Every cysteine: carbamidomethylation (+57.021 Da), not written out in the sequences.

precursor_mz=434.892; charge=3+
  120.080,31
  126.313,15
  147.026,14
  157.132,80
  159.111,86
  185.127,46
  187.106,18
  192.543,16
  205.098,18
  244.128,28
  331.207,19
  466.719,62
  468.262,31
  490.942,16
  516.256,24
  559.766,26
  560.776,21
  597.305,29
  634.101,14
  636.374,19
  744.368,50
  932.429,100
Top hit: IASVGMFEHVGR 0.99
PTMs: none; Theoretical neutral mass: 1301.6550 Da; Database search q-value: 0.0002; Measured neutral mass: 1301.654 Da; Order taken from the database: I1-A2, G5-M6, V10-R12
Peak labels:
331.21	y3+
468.26	y4+
597.31	y5+
744.37	y6+
932.43	y8+
466.72	y8++
516.26	y9++
559.77	y10++
185.13	b2+
157.13	a2+
159.11	internal SV-CO
187.11	internal SV
244.13	internal SVG
120.08	imm F

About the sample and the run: The protease used was trypsin. MS/MS on Orbitrap Exploris 480, fragmentation by HCD.